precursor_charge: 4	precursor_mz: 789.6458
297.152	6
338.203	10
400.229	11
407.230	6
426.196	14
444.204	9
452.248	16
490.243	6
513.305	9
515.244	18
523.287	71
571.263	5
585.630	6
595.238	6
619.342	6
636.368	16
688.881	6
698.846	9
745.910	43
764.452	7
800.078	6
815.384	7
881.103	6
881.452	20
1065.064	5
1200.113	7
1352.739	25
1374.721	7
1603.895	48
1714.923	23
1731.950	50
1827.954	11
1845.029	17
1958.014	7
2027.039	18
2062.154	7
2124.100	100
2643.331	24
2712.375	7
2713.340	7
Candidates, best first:
1. DLSQAPFSWPAGALVAQAC(cam)HAATAALHTHR, 60%
2. none of these, 40%
Explained peaks:
426.20	b4-H2O
444.20	b4
515.24	b5
881.10	y25 3+
1827.95	y17
2027.04	y20
2124.10	y21
2712.38	y26

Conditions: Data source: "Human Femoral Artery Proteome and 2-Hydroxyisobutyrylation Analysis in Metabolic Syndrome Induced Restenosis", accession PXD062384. Taxonomy: Homo sapiens. The digestion used trypsin. The spectra were recorded on timsTOF Pro. The software merged each recognised isotope cluster into one peak at charge 1.